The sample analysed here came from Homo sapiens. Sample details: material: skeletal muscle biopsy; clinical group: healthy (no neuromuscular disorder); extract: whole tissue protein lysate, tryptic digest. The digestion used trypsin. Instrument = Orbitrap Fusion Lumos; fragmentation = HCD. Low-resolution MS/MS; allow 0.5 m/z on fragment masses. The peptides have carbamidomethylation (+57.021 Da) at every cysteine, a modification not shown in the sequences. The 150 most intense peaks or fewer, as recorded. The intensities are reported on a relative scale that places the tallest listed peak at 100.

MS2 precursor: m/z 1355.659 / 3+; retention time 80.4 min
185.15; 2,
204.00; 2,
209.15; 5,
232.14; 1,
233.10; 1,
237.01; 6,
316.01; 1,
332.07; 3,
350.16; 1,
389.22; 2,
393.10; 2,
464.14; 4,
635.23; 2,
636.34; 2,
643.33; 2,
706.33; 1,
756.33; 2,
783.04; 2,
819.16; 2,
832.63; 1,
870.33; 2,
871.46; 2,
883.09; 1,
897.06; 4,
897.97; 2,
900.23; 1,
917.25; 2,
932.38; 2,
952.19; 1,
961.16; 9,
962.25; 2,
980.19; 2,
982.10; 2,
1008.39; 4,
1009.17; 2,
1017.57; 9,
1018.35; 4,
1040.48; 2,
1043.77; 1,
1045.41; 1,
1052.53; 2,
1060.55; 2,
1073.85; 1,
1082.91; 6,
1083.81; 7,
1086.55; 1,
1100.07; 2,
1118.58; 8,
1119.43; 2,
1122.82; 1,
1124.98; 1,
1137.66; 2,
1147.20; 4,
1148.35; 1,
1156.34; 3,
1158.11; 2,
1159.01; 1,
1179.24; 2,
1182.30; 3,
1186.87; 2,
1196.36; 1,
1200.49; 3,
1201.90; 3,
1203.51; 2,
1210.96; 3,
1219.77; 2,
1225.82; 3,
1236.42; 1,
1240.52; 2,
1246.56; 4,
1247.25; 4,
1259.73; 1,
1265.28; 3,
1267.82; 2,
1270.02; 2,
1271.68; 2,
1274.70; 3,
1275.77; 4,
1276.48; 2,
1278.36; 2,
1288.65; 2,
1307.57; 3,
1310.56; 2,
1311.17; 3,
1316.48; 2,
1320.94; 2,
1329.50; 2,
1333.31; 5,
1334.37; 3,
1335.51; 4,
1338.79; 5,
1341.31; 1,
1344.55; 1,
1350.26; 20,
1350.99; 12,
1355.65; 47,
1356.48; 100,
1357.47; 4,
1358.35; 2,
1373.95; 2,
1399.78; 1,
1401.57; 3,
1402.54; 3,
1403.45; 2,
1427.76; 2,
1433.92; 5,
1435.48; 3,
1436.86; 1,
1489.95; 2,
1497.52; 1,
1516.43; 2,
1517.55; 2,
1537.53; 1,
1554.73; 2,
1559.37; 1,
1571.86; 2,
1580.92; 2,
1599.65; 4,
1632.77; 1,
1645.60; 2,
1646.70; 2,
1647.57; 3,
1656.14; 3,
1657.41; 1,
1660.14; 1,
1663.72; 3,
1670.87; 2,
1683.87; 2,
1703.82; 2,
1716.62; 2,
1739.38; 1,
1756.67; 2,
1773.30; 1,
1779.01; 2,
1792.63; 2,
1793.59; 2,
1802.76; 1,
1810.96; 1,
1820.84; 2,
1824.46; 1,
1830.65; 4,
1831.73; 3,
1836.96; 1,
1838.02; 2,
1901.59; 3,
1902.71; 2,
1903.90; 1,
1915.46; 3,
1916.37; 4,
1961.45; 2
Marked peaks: {"393.10": "y3 +FVK", "464.14": "y4 +A", "756.33": "y6 +YE", "870.33": "y7 +N", "1200.49": "y10 +GCI", "1401.57": "y12 +SN", "1645.60": "y14 +ED", "1756.67": "y15 +Q[Ammonia-loss]", "237.01": "b2 +HV", "350.16": "b3 +L", "635.23": "b6 +ATL", "783.04": "b14 2+", "1663.72": "b15 +V", "832.63": "b15 2+", "897.06": "b16 2+ +E", "961.16": "b17 2+ +K", "1017.57": "b18 2+ +L", "1210.96": "b22 2+", "1836.96": "b33 2+", "1901.59": "b34-H2O 2+", "209.15": "a2", "1646.70": "y14 M+1"}
Proposed sequence: HVLATLGERLTEDEVEKLM[Oxidation]AGQ[Ammonia-loss]EDSNGCINYEAFVK
Certainty: 0.35